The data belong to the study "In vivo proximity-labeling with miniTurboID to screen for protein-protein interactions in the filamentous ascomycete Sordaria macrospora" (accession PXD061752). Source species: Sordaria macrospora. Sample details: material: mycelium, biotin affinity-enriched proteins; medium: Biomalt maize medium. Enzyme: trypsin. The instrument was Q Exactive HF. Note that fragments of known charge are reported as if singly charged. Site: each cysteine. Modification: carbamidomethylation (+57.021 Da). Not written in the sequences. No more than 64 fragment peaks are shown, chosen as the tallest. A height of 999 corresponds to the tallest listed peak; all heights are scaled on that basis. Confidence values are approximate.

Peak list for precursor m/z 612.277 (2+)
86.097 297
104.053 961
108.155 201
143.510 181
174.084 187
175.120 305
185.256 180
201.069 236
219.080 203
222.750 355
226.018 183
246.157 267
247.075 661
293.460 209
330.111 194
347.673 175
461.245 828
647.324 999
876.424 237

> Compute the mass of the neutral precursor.
1222.539 Da, i.e. (m/z − 1.00728) × 2.

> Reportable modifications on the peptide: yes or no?
No, none to report.

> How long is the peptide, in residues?
10 amino acid residues.

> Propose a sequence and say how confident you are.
{"MDTTQWSQAR": 0.99}

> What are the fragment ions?
m/z 104.053: Imm-M
m/z 175.120: y1+
m/z 219.080: a2+
m/z 246.157: y2+
m/z 247.075: b2+
m/z 330.111: b3-H2O+
m/z 461.245: y4+
m/z 647.324: y5+
m/z 876.424: y7+

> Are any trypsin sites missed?
No missed cleavages.

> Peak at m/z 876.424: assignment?
Identity of m/z 876.424: y7+ - the last 7 residues (TQWSQAR), charge 1+.

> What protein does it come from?
Elongation factor 1-alpha (TEF, Q09069), residues 156 to 165.